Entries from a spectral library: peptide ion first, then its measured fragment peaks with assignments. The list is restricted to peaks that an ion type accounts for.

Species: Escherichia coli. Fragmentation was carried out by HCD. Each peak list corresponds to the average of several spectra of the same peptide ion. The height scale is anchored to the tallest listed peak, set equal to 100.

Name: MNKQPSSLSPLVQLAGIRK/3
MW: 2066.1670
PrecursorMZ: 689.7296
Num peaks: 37
147.113 18 y1
171.113 13 int GI
183.150 33 int PL-CO
211.145 27 int PL
226.119 23 int QP
228.135 11 int VQ
246.092 19 b2
254.115 13 int PSS-H2O
257.162 8 int KQ
272.125 13 int PSS
303.215 14 y2
310.214 8 int PLV
374.186 20 b3
384.743 11 y7-NH3++
438.275 7 int PLVQ
442.790 8 y8++
473.320 35 y4
484.236 21 b4-H2O
485.220 18 b4-NH3
502.246 74 b4
535.772 9 b10++
544.359 67 y5
547.858 37 y10++
591.378 14 y11++
657.443 58 y6
768.479 11 y7-NH3
774.474 10 y15-H2O++
783.476 100 y15++
785.502 94 y7
838.499 35 y16-H2O++
884.572 51 y8
955.474 10 b9-H2O
956.463 9 b9-NH3
973.479 18 b9
997.663 16 y9
1094.709 97 y10
1181.743 37 y11
Confidence in the match: high

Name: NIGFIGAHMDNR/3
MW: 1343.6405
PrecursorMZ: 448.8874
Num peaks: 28
104.053 13 imm M
110.072 65 imm H
120.081 58 imm F
143.118 23 int IG-CO
171.113 15 int IG
175.119 19 y1
177.102 26 int GF-CO
200.139 100 a2
205.098 17 int GF
209.104 9 int AH
211.108 2 b2-NH3
228.134 15 b2
266.125 8 int GAH
272.136 6 y2-NH3
289.162 54 y2
336.648 11 y5++
375.202 2 int GFIG
379.209 4 int IGAH
384.133 4 int HMD
400.677 11 y7++
404.189 8 y3
457.219 9 y8++
535.229 20 y4
559.264 9 y10++
672.288 17 y5
743.326 7 y6
800.346 42 y7
913.432 9 y8
Confidence in the match: high

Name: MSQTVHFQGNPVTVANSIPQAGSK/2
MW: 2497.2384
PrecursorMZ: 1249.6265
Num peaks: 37
226.118 6 int PQ
291.166 7 y3
297.156 7 int PQA
354.177 2 int PQAG
362.203 13 y4
430.175 3 b4-H2O
441.209 3 int PQAGS
448.186 2 b4
529.243 4 b5-H2O
569.304 5 y6-H2O
587.314 100 y6
684.312 11 b6
700.398 5 y7
787.429 4 y8
831.381 8 b7
901.474 5 y9
959.442 7 b8
972.511 10 y10
976.498 1 y19++
1016.456 3 b9
1130.502 15 b10
1172.626 5 y12
1326.627 4 b12
1368.744 10 y14
1409.657 2 b13-H2O
1526.734 4 b14
1539.814 4 y16
1597.772 3 b15
1667.860 2 y17
1798.854 3 b17
1799.849 4 b17 iso1
1814.933 4 y18
1893.923 6 b18-H2O
1894.926 8 b18-NH3
1911.942 9 b18
1912.937 12 b18 iso1
1951.993 3 y19
Confidence in the match: high

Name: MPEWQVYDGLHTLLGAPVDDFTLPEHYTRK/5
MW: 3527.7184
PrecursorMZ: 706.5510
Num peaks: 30
312.155 20 int PVD
352.696 10 y5++
358.143 12 b3
427.181 16 int PVDD
465.743 37 y7++
479.177 12 int DDFT
541.237 8 int PEWQ
572.810 12 y9++
573.295 36 y14+++
574.243 10 int PVDDF
646.345 23 y10++
672.280 10 b5
678.804 9 b11++
703.858 18 y11++
720.321 29 b12-H2O++
729.329 31 b12++
752.364 7 y12-H2O++
752.866 7 y12-H2O++ iso1
761.370 58 y12++
785.870 12 b13++
786.372 17 b13++ iso1
802.389 15 y13-NH3++
810.905 17 y13++
842.415 11 b14++
859.427 15 y14++
870.923 32 b15++
906.443 22 b16++
930.479 100 y7
1043.563 14 y8
1144.610 9 y9
Confidence in the match: high